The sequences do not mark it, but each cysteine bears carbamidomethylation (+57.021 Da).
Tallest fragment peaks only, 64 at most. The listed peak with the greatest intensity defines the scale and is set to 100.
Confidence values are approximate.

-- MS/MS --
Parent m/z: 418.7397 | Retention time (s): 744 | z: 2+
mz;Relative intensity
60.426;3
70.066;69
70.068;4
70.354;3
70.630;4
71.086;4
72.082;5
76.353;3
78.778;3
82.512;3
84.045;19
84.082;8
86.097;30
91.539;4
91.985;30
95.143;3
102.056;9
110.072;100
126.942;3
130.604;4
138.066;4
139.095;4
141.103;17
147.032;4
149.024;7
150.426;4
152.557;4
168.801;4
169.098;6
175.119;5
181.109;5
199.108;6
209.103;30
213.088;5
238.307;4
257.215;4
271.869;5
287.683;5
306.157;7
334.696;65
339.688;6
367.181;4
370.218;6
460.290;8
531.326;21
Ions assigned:
175.12 → y1 +R
460.29 → y4 +VVS
531.33 → y5 +A
334.70 → y6++ +H
370.22 → y7++ +A
169.10 → b2 +PA
306.16 → b3 +H
141.10 → a2
181.11 → internal-AH-CO
209.10 → internal-AH
70.07 → imm. P
72.08 → imm. V
110.07 → imm. H
Suggested sequence: PAHAVVSR [high, 95%]
Monoisotopic mass: 835.4664 Da
Bond coverage: 5 of 7
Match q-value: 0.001
Order not shown by the fragments: V5-S7

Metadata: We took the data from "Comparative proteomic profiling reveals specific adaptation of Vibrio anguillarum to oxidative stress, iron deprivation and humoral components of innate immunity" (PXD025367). The sample: organism: Vibrio anguillarum. Digested with trypsin. Fragment spectra were generated by HCD and measured on Q Exactive.